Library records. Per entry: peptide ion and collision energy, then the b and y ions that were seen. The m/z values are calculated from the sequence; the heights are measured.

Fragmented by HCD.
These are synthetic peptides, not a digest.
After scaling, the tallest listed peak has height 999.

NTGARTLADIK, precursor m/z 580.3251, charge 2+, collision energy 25
147.113 (180) "y1"
216.098 (30) "b2"
260.197 (919) "y2"
375.224 (20) "y3"
446.261 (10) "y4"
450.730 (40) "b9++"
472.780 (10) "y9++"
507.272 (10) "b10++"
523.304 (20) "y10++"
714.389 (10) "b7"
785.426 (30) "b8"
900.453 (999) "b9"
944.552 (20) "y9"
1013.537 (170) "b10"

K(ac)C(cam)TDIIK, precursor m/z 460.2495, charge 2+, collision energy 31
147.113 (899) "y1"
260.197 (470) "y2"
331.143 (470) "b2"
373.281 (220) "y3"
375.197 (20) "y6++"
432.191 (130) "b3"
488.308 (140) "y4"
547.218 (839) "b4"
589.356 (819) "y5"
660.302 (410) "b5"
749.386 (999) "y6"

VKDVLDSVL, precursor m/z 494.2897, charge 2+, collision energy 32
132.102 (999) "y1"
228.171 (50) "b2"
231.170 (130) "y2"
343.198 (180) "b3"
442.266 (70) "b4"
555.350 (140) "b5"
670.377 (190) "b6"
757.409 (629) "b7"
856.477 (150) "b8"

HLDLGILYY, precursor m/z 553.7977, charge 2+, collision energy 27
182.081 (260) "y1"
251.150 (30) "b2"
325.187 (20) "b6++"
345.145 (460) "y2"
366.177 (20) "b3"
381.729 (40) "b7++"
458.229 (20) "y3"
479.261 (30) "b4"
536.283 (100) "b5"
649.367 (589) "b6"
762.451 (999) "b7"
925.514 (230) "b8"

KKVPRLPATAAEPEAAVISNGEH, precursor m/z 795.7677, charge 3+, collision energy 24
129.102 (82) "b2++"
156.077 (163) "y1"
257.197 (41) "b2"
356.266 (41) "b3"
531.843 (61) "b10++"
543.216 (102) "y5"
562.273 (530) "y11++"
567.361 (143) "b11++"
626.794 (41) "y12++"
631.883 (999) "b12++"
656.300 (163) "y6"
680.409 (82) "b13++"
744.930 (102) "b14++"
755.368 (122) "y7"
780.449 (163) "b15++"
815.967 (224) "b16++"
826.405 (102) "y8"
865.502 (143) "b17++"
897.442 (82) "y9"
922.044 (102) "b18++"
1015.519 (41) "y20++"
1026.485 (61) "y10"
1065.053 (61) "y21++"
1115.613 (82) "b22++"
1123.538 (347) "y11"
1129.100 (20) "y22++"
1133.715 (41) "b11"
1262.758 (184) "b12"

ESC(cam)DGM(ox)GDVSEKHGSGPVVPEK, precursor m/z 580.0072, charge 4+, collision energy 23
147.113 (21) "y1"
187.108 (21) "y3++"
217.082 (42) "b2"
334.703 (21) "y6++"
363.213 (21) "y7++"
373.208 (166) "y3"
450.905 (21) "y13+++"
472.277 (42) "y4"
483.928 (104) "y14+++"
541.278 (250) "y16+++"
590.289 (125) "y17+++"
609.297 (708) "y18+++"
632.338 (21) "y12++"
647.639 (999) "y19+++"
675.854 (125) "y13++"
700.982 (375) "y20+++"
725.388 (62) "y14++"
729.993 (62) "y21+++"
811.413 (62) "y16++"

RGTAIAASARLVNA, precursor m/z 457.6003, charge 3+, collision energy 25
158.092 (10) "b3++"
204.098 (240) "y2"
250.153 (20) "b5++"
285.672 (130) "b6++"
303.166 (20) "y3"
315.178 (10) "b3"
321.190 (70) "b7++"
386.215 (440) "b4"
401.233 (20) "y8++"
478.275 (130) "b10++"
499.299 (709) "b5"
534.817 (300) "b11++"
570.336 (789) "b6"
572.352 (70) "y5"
579.336 (20) "y12++"
584.352 (999) "b12++"
641.373 (729) "b7"
643.389 (180) "y6"
728.405 (20) "b8"
730.421 (400) "y7"
801.458 (230) "y8"
872.495 (100) "y9"

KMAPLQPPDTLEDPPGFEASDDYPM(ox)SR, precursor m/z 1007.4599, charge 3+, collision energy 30
175.119 (20) "y1"
262.151 (20) "y2"
331.180 (70) "b3"
428.233 (20) "b4"
506.239 (190) "y4"
540.281 (10) "b10++"
541.317 (40) "b5"
744.309 (120) "y13++"
766.428 (30) "b7"
767.385 (30) "b14++"
784.329 (110) "y6"
792.835 (999) "y14++"
850.349 (20) "y15++"
863.481 (20) "b8"
899.356 (60) "y7"
978.508 (40) "b9"
986.388 (130) "y8"
1057.426 (130) "y9"
1176.502 (80) "y21++"
1186.468 (110) "y10"
1192.639 (40) "b11"
1321.682 (70) "b12"
1333.536 (30) "y11"
1390.558 (50) "y12"
1423.630 (70) "b26++"
1436.709 (270) "b13"
1487.611 (100) "y13"
1584.663 (60) "y14"

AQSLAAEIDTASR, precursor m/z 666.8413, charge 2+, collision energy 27
175.119 (20) "y1"
200.103 (579) "b2"
262.151 (50) "y2"
287.135 (310) "b3"
333.188 (50) "y3"
400.219 (100) "b4"
434.236 (130) "y4"
467.235 (30) "y9++"
471.256 (100) "b5"
523.777 (20) "y10++"
542.293 (50) "b6"
549.263 (220) "y5"
631.323 (10) "y12++"
662.347 (330) "y6"
671.336 (50) "b7"
791.389 (430) "y7"
862.427 (919) "y8"
933.464 (999) "y9"
1046.548 (290) "y10"
1133.580 (969) "y11"

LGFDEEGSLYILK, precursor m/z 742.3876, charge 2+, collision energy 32
147.113 (350) "y1"
171.113 (340) "b2"
260.197 (529) "y2"
318.181 (130) "b3"
373.281 (320) "y3"
433.208 (260) "b4"
536.344 (430) "y4"
562.251 (50) "b5"
649.428 (150) "y5"
657.335 (30) "y11++"
691.293 (50) "b6"
736.460 (160) "y6"
748.315 (20) "b7"
793.482 (999) "y7"
835.347 (40) "b8"
922.524 (739) "y8"
948.431 (30) "b9"
1051.567 (569) "y9"
1111.494 (50) "b10"
1166.594 (759) "y10"
1224.578 (20) "b11"
1313.662 (130) "y11"
1370.684 (330) "y12"

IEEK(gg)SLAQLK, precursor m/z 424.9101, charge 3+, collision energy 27
147.113 (230) "y1"
243.134 (410) "b2"
260.197 (230) "y2"
286.692 (50) "y5++"
307.661 (30) "b4++"
372.177 (100) "b3"
388.255 (150) "y3"
443.237 (20) "b7++"
451.277 (100) "y7++"
459.293 (999) "y4"
515.798 (60) "y8++"
572.377 (300) "y5"
659.409 (519) "y6"
701.346 (50) "b5"
901.547 (40) "y7"

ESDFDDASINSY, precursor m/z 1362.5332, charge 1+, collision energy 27
217.082 (37) "b2"
269.113 (74) "y2"
332.109 (240) "b3"
383.156 (333) "y3"
479.177 (166) "b4"
583.272 (148) "y5"
594.204 (462) "b5"
654.309 (92) "y6"
709.231 (537) "b6"
769.336 (55) "y7"
780.268 (999) "b7"
867.300 (943) "b8"
884.363 (37) "y8"
980.384 (333) "b9"
1031.432 (55) "y9"
1094.427 (148) "b10"
1181.459 (166) "b11"

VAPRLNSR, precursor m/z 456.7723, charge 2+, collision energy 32
171.113 (561) "b2"
175.119 (999) "y1"
262.151 (88) "y2"
371.720 (999) "y6++"
376.194 (140) "y3"
407.238 (368) "y7++"
424.267 (105) "b4"
489.278 (438) "y4"
645.379 (35) "y5"
651.394 (88) "b6"
738.426 (175) "b7"
742.432 (123) "y6"